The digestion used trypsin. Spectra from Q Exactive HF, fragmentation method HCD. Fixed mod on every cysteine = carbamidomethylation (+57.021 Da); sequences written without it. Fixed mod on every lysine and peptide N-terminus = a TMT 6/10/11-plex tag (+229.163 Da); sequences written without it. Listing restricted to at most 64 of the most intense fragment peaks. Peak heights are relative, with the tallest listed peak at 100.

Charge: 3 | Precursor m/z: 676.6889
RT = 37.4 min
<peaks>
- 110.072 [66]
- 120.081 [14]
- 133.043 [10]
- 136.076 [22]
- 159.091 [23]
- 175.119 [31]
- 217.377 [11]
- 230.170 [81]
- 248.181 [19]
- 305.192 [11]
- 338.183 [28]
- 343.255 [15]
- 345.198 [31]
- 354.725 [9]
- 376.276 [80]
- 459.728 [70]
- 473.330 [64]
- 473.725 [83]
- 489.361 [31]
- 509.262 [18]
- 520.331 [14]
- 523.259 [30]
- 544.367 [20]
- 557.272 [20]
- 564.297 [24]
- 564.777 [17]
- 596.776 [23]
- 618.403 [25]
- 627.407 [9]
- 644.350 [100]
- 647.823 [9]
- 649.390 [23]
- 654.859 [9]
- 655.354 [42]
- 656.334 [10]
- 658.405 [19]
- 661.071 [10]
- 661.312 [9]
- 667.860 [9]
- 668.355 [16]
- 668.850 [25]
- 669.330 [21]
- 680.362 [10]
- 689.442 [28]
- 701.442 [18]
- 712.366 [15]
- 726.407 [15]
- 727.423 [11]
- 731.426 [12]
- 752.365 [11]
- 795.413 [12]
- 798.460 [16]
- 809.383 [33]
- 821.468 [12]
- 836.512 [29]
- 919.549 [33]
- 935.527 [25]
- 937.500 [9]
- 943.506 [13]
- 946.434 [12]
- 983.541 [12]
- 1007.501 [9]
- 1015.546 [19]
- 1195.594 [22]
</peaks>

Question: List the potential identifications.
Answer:
* FSQCGHVM[+15.9949]FAEIK 0.99

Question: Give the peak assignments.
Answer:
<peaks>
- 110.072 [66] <imm H>
- 120.081 [14] <imm F>
- 133.043 [10] <imm C(cam)>
- 136.076 [22] <?>
- 159.091 [23] <?>
- 175.119 [31] <?>
- 217.377 [11] <?>
- 230.170 [81] <cleaved tag>
- 248.181 [19] <?>
- 305.192 [11] <?>
- 338.183 [28] <?>
- 343.255 [15] <?>
- 345.198 [31] <?>
- 354.725 [9] <?>
- 376.276 [80] <y1>
- 459.728 [70] <?>
- 473.330 [64] <?>
- 473.725 [83] <b6++>
- 489.361 [31] <y2>
- 509.262 [18] <?>
- 520.331 [14] <?>
- 523.259 [30] <b7++>
- 544.367 [20] <?>
- 557.272 [20] <?>
- 564.297 [24] <?>
- 564.777 [17] <?>
- 596.776 [23] <b8++>
- 618.403 [25] <y3>
- 627.407 [9] <?>
- 644.350 [100] <?>
- 647.823 [9] <?>
- 649.390 [23] <?>
- 654.859 [9] <?>
- 655.354 [42] <prec-CH4SO+++>
- 656.334 [10] <?>
- 658.405 [19] <?>
- 661.071 [10] <?>
- 661.312 [9] <?>
- 667.860 [9] <?>
- 668.355 [16] <?>
- 668.850 [25] <?>
- 669.330 [21] <?>
- 680.362 [10] <?>
- 689.442 [28] <y4>
- 701.442 [18] <?>
- 712.366 [15] <?>
- 726.407 [15] <?>
- 727.423 [11] <?>
- 731.426 [12] <?>
- 752.365 [11] <b4>
- 795.413 [12] <?>
- 798.460 [16] <?>
- 809.383 [33] <b5>
- 821.468 [12] <?>
- 836.512 [29] <y5>
- 919.549 [33] <y6-CH4SO>
- 935.527 [25] <?>
- 937.500 [9] <?>
- 943.506 [13] <?>
- 946.434 [12] <b6>
- 983.541 [12] <y6>
- 1007.501 [9] <?>
- 1015.546 [19] <?>
- 1195.594 [22] <?>
</peaks>

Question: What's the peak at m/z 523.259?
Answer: The peak at m/z 523.259 belongs to b7++, i.e. the first 7 residues (FSQCGHV), charge 2+.

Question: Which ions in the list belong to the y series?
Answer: y1, y2, y3, y4, y5 and y6.

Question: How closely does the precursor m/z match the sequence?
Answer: Against the calculated m/z of 676.6864, the error is +3.7 ppm.

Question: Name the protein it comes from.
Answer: Myelin expression factor 2 (Myef2, A0A0G2K402), residues 534 to 546; number of other genes with the same peptide: 2.